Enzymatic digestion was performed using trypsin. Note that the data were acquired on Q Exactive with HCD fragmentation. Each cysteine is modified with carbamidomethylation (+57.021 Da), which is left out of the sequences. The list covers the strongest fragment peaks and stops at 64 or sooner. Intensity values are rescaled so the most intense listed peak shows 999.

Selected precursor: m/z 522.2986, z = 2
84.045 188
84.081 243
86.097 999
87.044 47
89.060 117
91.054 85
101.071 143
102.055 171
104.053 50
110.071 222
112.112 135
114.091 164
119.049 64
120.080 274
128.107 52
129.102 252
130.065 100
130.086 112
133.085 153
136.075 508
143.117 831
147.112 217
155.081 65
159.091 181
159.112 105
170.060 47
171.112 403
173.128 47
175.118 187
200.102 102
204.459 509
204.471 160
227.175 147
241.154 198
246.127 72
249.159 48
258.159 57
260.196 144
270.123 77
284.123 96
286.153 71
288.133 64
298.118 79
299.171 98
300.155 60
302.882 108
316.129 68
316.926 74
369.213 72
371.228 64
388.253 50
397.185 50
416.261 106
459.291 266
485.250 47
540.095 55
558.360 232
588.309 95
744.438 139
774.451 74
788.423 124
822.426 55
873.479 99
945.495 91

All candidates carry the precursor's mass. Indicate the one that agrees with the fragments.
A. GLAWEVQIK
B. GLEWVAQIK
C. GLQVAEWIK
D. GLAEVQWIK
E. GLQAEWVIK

The answer is B. Matched b and y ions: 5 for A, 9 for B, 5 for C, 4 for D and 5 for E.

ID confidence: 99%
Ions assigned:
imm. L/I: 86.097
a(2): 143.117
b(2): 171.112
y(4): 459.291
y(1)-H2O: 129.102
imm. K-NH3: 84.081
y(5): 558.360
y(1): 147.112
imm. E-H2O: 84.045
imm. W: 159.091
imm. E: 102.055
y(2): 260.196
imm. Q: 101.071
y(6): 744.438
y(1)-NH3: 130.086
y(7): 873.479
int. VAQ: 299.171
y(3)-NH3: 371.228
b(3): 300.155
y(3): 388.253
int. WVAQ: 485.250